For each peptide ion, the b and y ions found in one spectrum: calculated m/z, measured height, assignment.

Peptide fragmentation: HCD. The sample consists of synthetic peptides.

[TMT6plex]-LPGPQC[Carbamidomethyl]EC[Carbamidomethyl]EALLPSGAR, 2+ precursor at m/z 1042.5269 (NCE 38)
(175.12,17)(y1) (246.16,2)(y2) (303.18,5)(y3) (343.25,100)(b1) (390.21,4)(y4) (440.31,5)(b2)
(487.26,70)(y5) (497.33,8)(b3) (600.35,19)(y6) (713.43,9)(y7) (722.44,5)(b5) (784.47,21)(y8)
(794.37,5)(y14(2+)) (871.40,16)(y16(2+)) (882.47,1)(b6) (913.51,7)(y9) (1073.54,14)(y10) (1202.58,8)(y11)
(1300.59,2)(b9) (1362.61,11)(y12) (1371.62,3)(b10) (1484.71,2)(b11) (1490.67,2)(y13) (1587.73,3)(y14)
(1644.75,3)(y15) (1741.80,20)(y16)

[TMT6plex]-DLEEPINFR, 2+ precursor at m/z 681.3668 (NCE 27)
(175.12,26)(y1) (322.19,8)(y2) (345.20,38)(b1) (436.23,4)(y3) (458.28,15)(b2) (587.32,35)(b3)
(646.37,69)(y5) (716.37,100)(b4) (775.41,23)(y6) (813.42,6)(b5) (904.45,15)(y7) (926.50,22)(b6)
(1017.54,28)(y8) (1040.55,19)(b7) (1187.61,11)(b8)

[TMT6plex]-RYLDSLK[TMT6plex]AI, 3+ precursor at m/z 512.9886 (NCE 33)
(132.10,4)(y1) (193.64,2)(b1(2+)) (203.14,6)(y2) (275.17,1)(b2(2+)) (331.71,2)(b3(2+)) (386.27,2)(b1)
(389.23,100)(b4(2+)) (432.74,7)(b5(2+)) (489.28,5)(b6(2+)) (560.40,13)(y3) (667.91,6)(b7(2+)) (703.43,2)(b8(2+))
(760.51,27)(y5) (777.45,2)(b4) (875.54,1)(y6)

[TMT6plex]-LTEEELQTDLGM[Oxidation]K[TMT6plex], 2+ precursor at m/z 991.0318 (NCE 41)
(343.25,72)(b1) (376.28,54)(y1) (444.30,38)(b2) (523.31,2)(y2) (573.34,55)(b3) (580.33,4)(y3)
(693.42,4)(y4) (702.39,64)(b4) (808.44,1)(y5) (831.43,100)(b5) (944.51,38)(b6) (1072.57,22)(b7)
(1173.62,5)(b8) (1288.65,26)(b9) (1401.73,3)(b10) (1458.75,3)(b11)

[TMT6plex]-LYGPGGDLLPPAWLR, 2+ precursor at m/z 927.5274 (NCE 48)
(175.12,54)(y1) (288.20,10)(y2) (343.25,100)(b1) (474.28,11)(y3) (506.32,42)(b2) (545.32,3)(y4)
(563.34,34)(b3) (642.37,10)(y5) (717.41,4)(b5) (739.42,44)(y6) (774.43,3)(b6) (852.51,4)(y7)
(889.46,72)(b7) (965.59,19)(y8) (1002.55,12)(b8) (1115.63,4)(b9) (1348.74,5)(y13) (1511.80,3)(y14)

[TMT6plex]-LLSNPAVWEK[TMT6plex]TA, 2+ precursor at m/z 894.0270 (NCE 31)
(343.25,100)(b1) (456.34,23)(b2) (543.37,16)(b3) (548.36,15)(y3) (657.41,34)(b4) (677.40,7)(y4)
(798.98,19)(b10(2+)) (825.50,9)(b6) (849.50,27)(b11(2+)) (863.48,29)(y5) (924.57,20)(b7) (962.55,6)(y6)
(1130.64,23)(y8) (1239.69,8)(b9) (1244.68,8)(y9) (1331.72,12)(y10)

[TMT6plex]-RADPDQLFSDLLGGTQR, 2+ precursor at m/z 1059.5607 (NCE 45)
(175.12,43)(y1) (303.18,5)(y2) (386.27,36)(b1) (457.31,16)(b2) (461.25,6)(y4) (518.27,8)(y5)
(572.34,100)(b3) (586.82,2)(b8(2+)) (631.35,6)(y6) (669.39,3)(b4) (687.85,15)(b10(2+)) (744.44,39)(y7)
(784.42,27)(b5) (859.46,4)(y8) (912.47,7)(b6) (946.50,5)(y9) (1093.56,4)(y10) (1206.65,3)(y11)
(1334.71,7)(y12) (1374.69,9)(b10) (1546.79,8)(y14)